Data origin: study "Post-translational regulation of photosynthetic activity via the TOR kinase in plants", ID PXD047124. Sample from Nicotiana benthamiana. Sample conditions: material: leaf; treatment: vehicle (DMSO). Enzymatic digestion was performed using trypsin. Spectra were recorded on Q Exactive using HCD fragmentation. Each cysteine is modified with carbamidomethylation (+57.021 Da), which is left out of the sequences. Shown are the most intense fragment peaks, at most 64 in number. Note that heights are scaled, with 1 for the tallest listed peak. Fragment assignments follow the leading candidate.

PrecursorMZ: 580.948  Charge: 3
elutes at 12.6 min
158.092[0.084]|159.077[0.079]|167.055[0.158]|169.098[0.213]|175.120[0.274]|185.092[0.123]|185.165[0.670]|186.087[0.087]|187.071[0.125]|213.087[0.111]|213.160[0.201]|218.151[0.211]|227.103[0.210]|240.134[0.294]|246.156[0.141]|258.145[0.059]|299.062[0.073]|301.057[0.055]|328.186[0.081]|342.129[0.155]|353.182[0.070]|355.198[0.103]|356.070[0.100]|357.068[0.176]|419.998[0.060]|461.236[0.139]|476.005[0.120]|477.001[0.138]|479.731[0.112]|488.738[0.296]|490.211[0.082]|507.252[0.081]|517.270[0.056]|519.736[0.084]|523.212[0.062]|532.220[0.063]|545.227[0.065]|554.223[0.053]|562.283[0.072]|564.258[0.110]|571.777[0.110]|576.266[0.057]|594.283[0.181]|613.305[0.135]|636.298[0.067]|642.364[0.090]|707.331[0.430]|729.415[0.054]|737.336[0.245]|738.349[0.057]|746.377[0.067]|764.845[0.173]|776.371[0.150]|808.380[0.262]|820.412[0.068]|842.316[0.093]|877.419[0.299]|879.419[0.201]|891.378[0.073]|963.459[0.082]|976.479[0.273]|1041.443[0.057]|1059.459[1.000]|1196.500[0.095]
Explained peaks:
* 218.151 = y2 +AK
* 461.236 = y5 +AGD
* 576.266 = y6 +D
* 891.378 = y9 +GEE
* 1059.459 = y11 +PA
* 594.283 = y12++ +K
* 707.331 = y14++ +PE
* 764.845 = y15++ +D
* 213.160 = b2 +IV
* 328.186 = b3 +D
* 1041.443 = y11-H2O
* 185.165 = a2
* 342.129 = int DPE
* 355.198 = int PEK
Rank 1: IVDPEKPAGEEDAGDAK 0.99
Molecular formula: C73H117N19O30 | Theoretical neutral mass: 1739.8214 Da | Intensity explained: 36% | Backbone bonds with an ion: 8 of 16